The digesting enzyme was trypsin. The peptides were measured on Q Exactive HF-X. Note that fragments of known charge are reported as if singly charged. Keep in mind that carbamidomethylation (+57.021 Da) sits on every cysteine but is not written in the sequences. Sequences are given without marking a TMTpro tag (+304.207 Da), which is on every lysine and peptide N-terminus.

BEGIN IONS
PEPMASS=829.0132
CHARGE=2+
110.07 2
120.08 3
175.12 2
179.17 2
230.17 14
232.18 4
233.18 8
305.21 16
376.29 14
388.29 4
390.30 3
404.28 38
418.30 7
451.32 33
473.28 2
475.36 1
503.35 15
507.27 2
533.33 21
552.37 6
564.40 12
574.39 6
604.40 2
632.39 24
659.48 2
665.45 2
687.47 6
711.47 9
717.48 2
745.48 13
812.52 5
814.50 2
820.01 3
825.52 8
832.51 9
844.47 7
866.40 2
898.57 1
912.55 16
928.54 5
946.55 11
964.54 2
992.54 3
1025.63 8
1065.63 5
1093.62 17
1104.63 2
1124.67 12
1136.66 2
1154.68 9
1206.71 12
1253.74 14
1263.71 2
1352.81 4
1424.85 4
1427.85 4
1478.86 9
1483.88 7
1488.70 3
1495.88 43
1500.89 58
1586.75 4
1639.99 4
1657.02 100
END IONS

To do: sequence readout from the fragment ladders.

Precursor at m/z 829.0132 and 2+, hence neutral mass 1656.012 Da.

y ladder from the C-terminus, baseline water + proton = 19.018:
y1 451.32: +432.30 = K(+304.21)
y2 564.40: +113.08 = L/I
y3 711.47: +147.07 = F
y4 825.52: +114.05 = N
y5 912.55: +87.03 = S
y6 1025.63: +113.08 = L/I
y7 1154.68: +129.05 = E
y8 1253.74: +99.06 = V
How far from the last y ion to MH+? 403.28 = V with the terminal +304.21

b ladder, starting at 1.007 for a proton, read from the N-terminus:
b1 404.28: +403.27 = V with the terminal +304.21
b2 503.35: +99.07 = V
b3 632.39: +129.04 = E
b4 745.48: +113.09 = L/I
b5 832.51: +87.03 = S
b6 946.55: +114.04 = N
b7 1093.62: +147.07 = F
b8 1206.71: +113.09 = L/I
(MH+ - H2O) less the final b ion: 432.30 = K(+304.21)

So the match is VVELSNFLK, and its mass works out to 1656.011 Da. The mass differences alone cannot distinguish L from I.

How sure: 99%
Labelled peaks: F immonium at 120.08; whole tag at 305.21; a1+ at 376.29; b1+ at 404.28; y1+ at 451.32; a2+ at 475.36; b2+ at 503.35; y2+ at 564.40; a3+ at 604.40; b3+ at 632.39; y3+ at 711.47; a4+ at 717.48; b4+ at 745.48; b5-H2O+ at 814.50; precursor-H2O++ at 820.01; y4+ at 825.52; b5+ at 832.51; y5+ at 912.55; b6-H2O+ at 928.54; b6+ at 946.55; y6+ at 1025.63; a7+ at 1065.63; b7+ at 1093.62; y7-H2O+ at 1136.66; y7+ at 1154.68; b8+ at 1206.71; y8+ at 1253.74; precursor+ at 1657.02